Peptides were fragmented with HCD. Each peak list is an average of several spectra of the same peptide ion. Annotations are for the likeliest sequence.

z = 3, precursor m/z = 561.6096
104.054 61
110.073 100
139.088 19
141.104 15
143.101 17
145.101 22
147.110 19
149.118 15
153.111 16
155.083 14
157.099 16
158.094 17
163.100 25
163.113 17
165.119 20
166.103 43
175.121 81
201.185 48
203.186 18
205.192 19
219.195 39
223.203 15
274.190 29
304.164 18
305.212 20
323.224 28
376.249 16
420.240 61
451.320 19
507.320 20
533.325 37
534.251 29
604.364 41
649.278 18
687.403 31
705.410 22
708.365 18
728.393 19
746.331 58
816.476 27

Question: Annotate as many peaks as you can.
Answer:
y1 +R 175.12
y4 +QAC(cam) 534.25
y5 +D 649.28
y6 +P 746.33
b1 +(itraq8)-D 420.24
b2 +L 533.33
b3 +A 604.36
b4 +T 705.41
y1-NH3 158.09
b4-H2O 687.40
imm(M) 104.05
whole tag 305.21

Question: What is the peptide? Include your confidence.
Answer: (itraq8)-DLATMTPDQAC(cam)R
Probability: 99%
Could also be: none close

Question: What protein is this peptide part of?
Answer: 1-deoxy-D-xylulose 5-phosphate reductoisomerase (dxr, P45568), residues 197 to 208.

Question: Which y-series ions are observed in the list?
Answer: y1, y4, y5 and y6.